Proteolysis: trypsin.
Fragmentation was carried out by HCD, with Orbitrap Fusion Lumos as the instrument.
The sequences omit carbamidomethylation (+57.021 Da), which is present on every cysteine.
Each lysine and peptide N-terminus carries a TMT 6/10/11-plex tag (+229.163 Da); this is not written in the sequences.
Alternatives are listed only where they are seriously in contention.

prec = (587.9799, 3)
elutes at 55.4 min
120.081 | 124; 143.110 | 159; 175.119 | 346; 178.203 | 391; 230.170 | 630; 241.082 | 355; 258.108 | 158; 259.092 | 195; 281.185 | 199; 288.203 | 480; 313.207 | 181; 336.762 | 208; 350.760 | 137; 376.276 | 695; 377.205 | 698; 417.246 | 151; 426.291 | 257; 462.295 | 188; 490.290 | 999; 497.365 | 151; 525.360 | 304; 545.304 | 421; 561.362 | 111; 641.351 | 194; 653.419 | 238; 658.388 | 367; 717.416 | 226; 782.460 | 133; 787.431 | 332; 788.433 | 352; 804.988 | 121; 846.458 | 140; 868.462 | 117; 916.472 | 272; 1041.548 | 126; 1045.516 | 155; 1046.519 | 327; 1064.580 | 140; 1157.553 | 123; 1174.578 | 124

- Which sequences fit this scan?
  M(+15.99)LVQEEELQEIR
Reliability: 99%
Other contenders: none

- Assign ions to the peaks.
  b2 = 490.290 | b1 = 377.205 | cleaved tag = 230.170 | y2 = 288.203 | y4 = 545.304 | y5 = 658.388 | int EE-H2O = 241.082 | y1 = 175.119 | y6 = 787.431 | b3-CH4SO = 525.360 | y7 = 916.472 | b2-CH4SO = 426.291 | b4-CH4SO = 653.419 | b4 = 717.416 | int EE = 259.092 | a2 = 462.295 | int QE = 258.108 | y8 = 1045.516 | y3 = 417.246 | b5 = 846.458 | b5-CH4SO = 782.460 | a3 = 561.362

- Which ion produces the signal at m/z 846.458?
  m/z 846.458 is due to b5, that is, the first 5 residues (MLVQE), charge 1+.

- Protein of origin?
  NADPH-dependent 3-keto-steroid reductase Hsd3b4 (Hsd3b4, Q61767), residues 22 to 33; number of other genes with the same peptide: 2.

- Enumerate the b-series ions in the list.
  b1, b2, b4 and b5.